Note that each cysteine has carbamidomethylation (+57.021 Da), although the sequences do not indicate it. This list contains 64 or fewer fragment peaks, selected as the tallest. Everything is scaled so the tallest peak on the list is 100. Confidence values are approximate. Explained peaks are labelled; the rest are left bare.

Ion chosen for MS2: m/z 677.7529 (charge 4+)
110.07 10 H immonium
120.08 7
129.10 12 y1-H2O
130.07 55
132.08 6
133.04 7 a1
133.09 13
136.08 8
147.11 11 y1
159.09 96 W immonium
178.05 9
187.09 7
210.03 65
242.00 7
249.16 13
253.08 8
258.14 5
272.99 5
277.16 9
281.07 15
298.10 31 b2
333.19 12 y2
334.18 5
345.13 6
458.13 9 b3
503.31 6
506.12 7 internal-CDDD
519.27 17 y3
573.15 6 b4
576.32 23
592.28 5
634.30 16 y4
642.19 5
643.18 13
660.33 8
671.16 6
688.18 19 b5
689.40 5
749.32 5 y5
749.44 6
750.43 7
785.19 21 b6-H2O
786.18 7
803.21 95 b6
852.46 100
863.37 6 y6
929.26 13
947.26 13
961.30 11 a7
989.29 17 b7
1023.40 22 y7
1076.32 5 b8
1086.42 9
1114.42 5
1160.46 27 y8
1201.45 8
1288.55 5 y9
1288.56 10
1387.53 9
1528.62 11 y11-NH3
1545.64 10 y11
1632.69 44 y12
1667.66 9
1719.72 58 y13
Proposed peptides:
  CHCDDDWSSQEKHCNDDWWK, secure, 99%
Modified residues: only the fixed ones
Explained intensity: 54%
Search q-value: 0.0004
Residues whose order the peaks leave open: C1-H2, Q10-E11

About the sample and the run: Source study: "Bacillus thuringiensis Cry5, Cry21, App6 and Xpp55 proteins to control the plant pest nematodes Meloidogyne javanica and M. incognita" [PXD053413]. Source organism: Bacillus thuringiensis. Protein (10 µg) reduced with DTT, alkylated with iodoacetamide, trypsin digested; nanoLC on C18 (7–40% acetonitrile, 20 min) with data-dependent acquisition on a TripleTOF 6600plus. Protease: trypsin. The mass spectrometer used for acquisition was TripleTOF 6600.